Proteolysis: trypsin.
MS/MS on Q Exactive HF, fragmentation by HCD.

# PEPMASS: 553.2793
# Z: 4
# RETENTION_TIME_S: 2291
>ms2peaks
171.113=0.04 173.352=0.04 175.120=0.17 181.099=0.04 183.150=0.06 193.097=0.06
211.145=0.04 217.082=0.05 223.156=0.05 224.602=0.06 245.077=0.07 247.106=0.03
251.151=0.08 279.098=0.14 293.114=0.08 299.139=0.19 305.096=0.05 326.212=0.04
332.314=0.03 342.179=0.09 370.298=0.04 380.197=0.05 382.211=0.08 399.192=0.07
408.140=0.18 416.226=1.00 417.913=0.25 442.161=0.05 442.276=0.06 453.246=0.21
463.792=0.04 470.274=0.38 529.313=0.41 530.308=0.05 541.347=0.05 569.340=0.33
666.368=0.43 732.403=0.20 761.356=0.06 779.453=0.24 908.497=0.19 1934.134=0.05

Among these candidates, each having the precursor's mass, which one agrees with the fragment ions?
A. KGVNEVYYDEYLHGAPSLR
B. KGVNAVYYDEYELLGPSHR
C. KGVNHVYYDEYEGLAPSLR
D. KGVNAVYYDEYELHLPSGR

Final answer: D, KGVNAVYYDEYELHLPSGR. Count the b and y ions that match: 1 for A, 7 for B, 1 for C and 9 for D.

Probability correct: 0.99
Annotated peaks: 416.23 = y4 | 666.37 = y6 | 529.31 = y5 | 470.27 = b5 | 569.34 = b6 | 779.45 = y7 | 453.25 = b5-NH3 | 732.40 = b7 | 908.50 = y8 | 408.14 = internal-YDE | 175.12 = y1 | 279.10 = internal-YD | 342.18 = internal-GVNA | 382.21 = b4-NH3 | 293.11 = internal-EY | 251.15 = internal-LH | 245.08 = internal-DE | 183.15 = internal-LP-CO | 442.28 = a5 | 217.08 = internal-DE-CO | 541.35 = a6 | 223.16 = internal-LH-CO | 442.16 = internal-YYD | 211.15 = internal-LP | 171.11 = internal-AV